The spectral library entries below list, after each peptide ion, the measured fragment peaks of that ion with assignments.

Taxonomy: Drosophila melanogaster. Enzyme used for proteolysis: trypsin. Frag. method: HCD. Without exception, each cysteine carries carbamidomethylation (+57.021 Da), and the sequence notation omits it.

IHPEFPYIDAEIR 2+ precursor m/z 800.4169
108.500 | 0.01; 110.072 | 0.23 <H immonium>
120.082 | 0.01 <F immonium>; 129.103 | 0.01
136.076 | 0.05 <Y immonium>; 138.067 | 0.01
149.961 | 0.04; 149.969 | 0.02
150.072 | 0.02; 157.134 | 0.02
166.054 | 0.01; 166.062 | 0.54
175.120 | 0.05 <y(1)>; 178.135 | 0.06
185.129 | 0.02; 190.135 | 0.02
199.109 | 0.06 <internal PE-CO>; 207.162 | 0.03
211.145 | 0.01; 223.156 | 0.19 <a(2)>
227.104 | 0.18 <internal PE>; 234.125 | 0.33
235.119 | 0.02 <internal HP>; 244.166 | 0.02
251.151 | 0.71 <b(2)>; 261.125 | 0.01 <internal PY>
263.115 | 0.02; 265.120 | 0.01
288.204 | 0.10 <y(2)>; 293.114 | 0.02
303.387 | 0.03; 303.409 | 0.04
346.152 | 0.02; 346.178 | 0.01
374.173 | 0.10 <internal PEF>; 407.158 | 0.02
477.247 | 0.02 <b(4)>; 488.285 | 0.16 <y(4)>
488.761 | 0.01 <y(8)²⁺>; 562.296 | 0.02 <y(9)²⁺>
573.339 | 0.03; 596.322 | 0.01 <a(5)>
603.312 | 0.03 <y(5)>; 624.317 | 0.02 <b(5)>
670.362 | 0.01; 673.370 | 0.02
675.343 | 0.02 <y(11)²⁺>; 688.367 | 0.05
689.319 | 0.02 <internal PYIDAE>; 716.397 | 0.02 <y(6)>
734.869 | 0.02 <y(12)-H2O²⁺>; 743.876 | 0.02 <y(12)²⁺>
747.375 | 0.01 <internal PEFPYI>; 879.459 | 0.03 <y(7)>
914.537 | 0.01; 976.514 | 0.29 <y(8)>
1011.588 | 0.10; 1123.584 | 0.15 <y(9)>
1125.613 | 0.03; 1252.626 | 0.05 <y(10)>
1331.664 | 0.01 <y(11)-H2O>; 1332.658 | 0.02 <y(11)-NH3>
1349.680 | 1.00 <y(11)>; 1350.535 | 0.01
Assignment confidence: secure, 99%

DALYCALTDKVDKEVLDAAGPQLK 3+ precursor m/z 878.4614
110.072 | 0.08; 117.016 | 0.07
120.082 | 0.19; 129.103 | 0.33 <y(1)-H2O>
130.066 | 0.18; 136.076 | 0.34 <Y immonium>
145.533 | 0.07; 159.077 | 0.11 <a(2)>
159.092 | 0.25; 169.077 | 0.10
171.114 | 0.07; 175.120 | 0.29
185.166 | 0.07; 187.072 | 0.49 <b(2)>
210.026 | 0.23; 215.140 | 0.08
226.120 | 0.11 <internal AGP>; 227.104 | 0.08
238.470 | 0.07; 239.084 | 0.07
249.162 | 0.08; 255.136 | 0.13
256.109 | 0.09; 273.136 | 0.85
274.188 | 0.12; 284.105 | 0.19
300.157 | 0.52 <b(3)>; 301.131 | 0.40
303.392 | 0.76; 303.414 | 0.19
324.103 | 0.11; 375.201 | 0.06
400.200 | 0.17; 402.247 | 0.10
463.222 | 0.14 <b(4)>; 485.311 | 0.11 <y(4)>
491.297 | 0.08; 505.352 | 0.08
515.335 | 0.19; 542.334 | 0.26 <y(5)>
572.472 | 0.08; 613.368 | 0.16 <y(6)>
623.250 | 0.08 <b(5)>; 630.361 | 0.24
673.467 | 0.14; 673.532 | 0.14
684.408 | 0.27 <y(7)>; 718.143 | 0.07
744.403 | 0.28; 799.437 | 0.37 <y(8)>
912.516 | 0.36 <y(9)>; 924.589 | 0.08
930.482 | 0.38; 1011.583 | 0.13 <y(10)>
1086.079 | 0.11 <y(20)²⁺>; 1086.573 | 0.27 <y(20)²⁺ iso1>
1140.631 | 0.12 <y(11)>; 1167.613 | 0.13 <y(21)²⁺>
1168.110 | 0.21 <y(21)²⁺ iso1>; 1242.519 | 0.37
1356.265 | 0.09; 1357.541 | 1.00
1456.609 | 0.51; 1717.894 | 0.08
Assignment confidence: secure, 99%

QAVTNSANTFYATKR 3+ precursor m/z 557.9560
101.072 | 0.08 <a(1)>; 120.081 | 0.45 <F immonium>
129.066 | 0.06; 131.082 | 0.05
136.076 | 0.21 <Y immonium>; 143.118 | 0.06
154.098 | 0.07; 155.082 | 0.20
172.109 | 0.20 <a(2)>; 173.129 | 0.07 <internal VT-CO>
174.088 | 0.05 <internal NS-CO>; 175.120 | 0.26 <y(1)>
182.093 | 0.12 <b(2)-H2O>; 183.077 | 0.09 <b(2)-NH3>
186.088 | 0.06 <internal AN>; 200.104 | 0.17 <b(2)>
201.124 | 0.06 <internal VT>; 202.083 | 0.06 <internal NS>
210.268 | 0.08; 210.285 | 0.38
210.296 | 0.18; 210.305 | 0.07
216.099 | 0.19 <internal TN>; 221.129 | 0.08
254.151 | 0.13; 281.161 | 0.06 <b(3)-H2O>
282.146 | 0.11 <b(3)-NH3>; 283.143 | 0.06
285.120 | 0.05 <internal TNS-H2O>; 299.173 | 0.11 <b(3)>
303.131 | 0.08 <internal TNS>; 303.215 | 0.07 <y(2)>
303.396 | 0.12; 319.686 | 0.05 <y(5)²⁺>
356.157 | 0.05; 365.182 | 0.06
374.169 | 0.05 <internal TNSA>; 383.193 | 0.10 <b(4)-NH3>
404.264 | 0.17 <y(3)>; 475.301 | 0.51 <y(4)>
496.255 | 0.10 <b(5)-H2O>; 500.766 | 0.06 <y(8)²⁺>
565.273 | 0.08; 579.802 | 0.07 <y(10)²⁺>
583.286 | 0.15 <b(6)-H2O>; 628.312 | 0.06 <y(11)-NH3²⁺>
636.314 | 0.06; 636.824 | 0.09 <y(11)²⁺>
638.365 | 1.00 <y(5)>; 654.324 | 0.14 <b(7)-H2O>
678.837 | 0.05 <y(12)-NH3²⁺>; 687.345 | 0.11 <y(12)²⁺>
731.377 | 0.06; 768.366 | 0.14 <b(8)-H2O>
785.434 | 0.49 <y(6)>; 830.449 | 0.06
851.407 | 0.06; 869.408 | 0.10 <b(9)-H2O>
886.482 | 0.33 <y(7)>; 982.516 | 0.06 <y(8)-H2O>
983.497 | 0.10 <y(8)-NH3>; 1000.527 | 0.39 <y(8)>
1071.563 | 0.13 <y(9)>; 1158.594 | 0.11 <y(10)>
Assignment confidence: secure, 99%

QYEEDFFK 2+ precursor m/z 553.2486
101.072 | 0.06 <a(1)>; 102.056 | 0.16 <E immonium>
104.054 | 0.12; 110.072 | 0.15
120.081 | 0.44 <F immonium>; 129.103 | 0.24 <y(1)-H2O>
130.087 | 0.16 <y(1)-NH3>; 136.076 | 0.43 <Y immonium>
145.061 | 0.04; 147.113 | 0.25 <y(1)>
171.113 | 0.06; 175.120 | 0.12
183.150 | 0.66; 201.124 | 0.03
202.087 | 0.04; 210.550 | 0.21
210.562 | 0.04; 211.145 | 0.22
219.114 | 0.05; 222.095 | 0.18
241.083 | 0.06; 245.078 | 0.03
246.125 | 0.12; 247.109 | 0.58
264.135 | 0.08 <a(2)>; 267.117 | 0.56
267.150 | 0.04; 268.167 | 0.06
274.120 | 0.08 <b(2)-H2O>; 275.104 | 0.08 <b(2)-NH3>
276.172 | 0.05 <y(2)-H2O>; 294.182 | 0.27 <y(2)>
295.113 | 0.10; 300.157 | 0.05
303.408 | 0.05; 356.110 | 0.07
405.747 | 0.18; 441.252 | 0.13 <y(3)>
446.275 | 0.03; 532.207 | 0.03 <b(4)-H2O>
536.252 | 0.05; 543.327 | 0.20
544.241 | 0.08 <p-H2O²⁺>; 556.279 | 0.13 <y(4)>
583.322 | 0.05; 600.349 | 1.00
647.233 | 0.25 <b(5)-H2O>; 667.310 | 0.06 <y(5)-H2O>
685.322 | 0.15 <y(5)>; 691.353 | 0.06
692.358 | 0.10; 699.314 | 0.06
713.433 | 0.25; 766.308 | 0.03
778.341 | 0.03; 794.302 | 0.13 <b(6)-H2O>
796.355 | 0.11 <y(6)-H2O>; 805.442 | 0.04
810.487 | 0.77; 814.364 | 0.19 <y(6)>
977.427 | 0.03 <y(7)>; 984.449 | 0.04
991.506 | 0.05; 1071.483 | 0.08
Assignment confidence: secure, 99%

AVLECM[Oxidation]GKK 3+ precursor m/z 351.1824
100.077 | 0.05; 110.072 | 0.05
115.087 | 0.24; 120.082 | 0.06
129.103 | 1.00 <y(1)-H2O>; 130.087 | 0.11 <y(1)-NH3>
134.994 | 0.05; 141.103 | 0.13
143.082 | 0.11; 143.119 | 0.95 <a(2)>
147.114 | 0.20 <y(1)>; 157.134 | 0.21
169.098 | 0.13; 171.114 | 0.24 <b(2)>
175.120 | 0.11; 180.974 | 0.09
185.129 | 0.10; 185.166 | 0.09
196.969 | 0.05; 200.140 | 0.10
210.702 | 0.33; 210.715 | 0.16
214.120 | 0.06; 215.140 | 0.27
216.013 | 0.05; 218.151 | 0.05
240.135 | 0.11 <y(4)²⁺>; 243.135 | 0.10
244.167 | 0.23; 252.108 | 0.05
272.173 | 0.07; 296.951 | 0.06
303.388 | 0.07; 303.410 | 0.05
305.008 | 0.14; 311.173 | 0.11
314.960 | 0.28; 320.202 | 0.09
332.972 | 0.14; 343.210 | 0.07
358.210 | 0.08; 382.210 | 0.08
388.233 | 0.07; 416.226 | 0.05
417.222 | 0.21; 441.216 | 0.06 <y(7)²⁺>
471.302 | 0.09; 474.244 | 0.05
479.267 | 0.05 <y(4)>; 499.267 | 0.07
510.802 | 0.10; 516.292 | 0.33
530.308 | 0.48; 542.344 | 0.08
575.299 | 0.15 <y(5)-CH4SO>; 581.343 | 0.05
587.327 | 0.07; 639.299 | 0.15 <y(5)>
639.396 | 0.25; 704.343 | 0.12 <y(6)-CH4SO>
710.435 | 0.09; 768.342 | 0.17 <y(6)>
781.473 | 0.05; 852.508 | 0.07
Assignment confidence: secure, 99%